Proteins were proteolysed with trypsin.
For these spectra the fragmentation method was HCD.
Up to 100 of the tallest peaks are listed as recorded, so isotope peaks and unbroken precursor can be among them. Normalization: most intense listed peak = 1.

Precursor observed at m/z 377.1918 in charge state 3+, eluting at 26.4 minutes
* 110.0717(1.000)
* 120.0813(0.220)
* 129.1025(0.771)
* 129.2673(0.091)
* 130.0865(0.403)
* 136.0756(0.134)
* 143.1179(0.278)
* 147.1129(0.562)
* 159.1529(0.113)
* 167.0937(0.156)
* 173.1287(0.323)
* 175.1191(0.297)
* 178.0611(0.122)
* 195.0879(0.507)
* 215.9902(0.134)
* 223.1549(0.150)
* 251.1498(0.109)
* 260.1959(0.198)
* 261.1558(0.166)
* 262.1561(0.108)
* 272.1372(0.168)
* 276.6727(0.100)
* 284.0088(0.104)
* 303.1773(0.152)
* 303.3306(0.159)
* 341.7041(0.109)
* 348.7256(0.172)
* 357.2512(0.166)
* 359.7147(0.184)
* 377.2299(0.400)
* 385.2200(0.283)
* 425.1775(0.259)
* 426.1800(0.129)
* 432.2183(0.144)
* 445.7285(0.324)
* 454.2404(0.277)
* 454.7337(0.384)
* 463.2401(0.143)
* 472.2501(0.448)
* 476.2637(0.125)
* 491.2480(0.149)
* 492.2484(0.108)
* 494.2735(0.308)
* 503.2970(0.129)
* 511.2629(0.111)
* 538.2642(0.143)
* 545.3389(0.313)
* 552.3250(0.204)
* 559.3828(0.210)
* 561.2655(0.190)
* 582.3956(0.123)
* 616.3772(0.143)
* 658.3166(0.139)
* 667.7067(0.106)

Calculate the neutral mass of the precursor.
M = (m/z − 1.00728) × 3 = 1128.554 Da.

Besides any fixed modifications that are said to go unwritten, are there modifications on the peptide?
No, none.

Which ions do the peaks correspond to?
mz,ion
175.1191,y1
272.1372,b2
303.1773,y2
385.2200,b3
432.2183,y3
454.2404,b4-H2O
472.2501,b4
561.2655,y4
658.3166,y5

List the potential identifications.
- RDLSPEEQR: 99%

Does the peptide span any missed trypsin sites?
1 altogether: after R1.

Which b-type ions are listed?
b2, b3 and b4.

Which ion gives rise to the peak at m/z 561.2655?
The ion observed at m/z 561.2655 is y4. It represents the last 4 residues (EEQR), charge 1+.

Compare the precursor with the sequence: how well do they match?
Compared with the calculated m/z (377.1914), the error amounts to +1.1 ppm.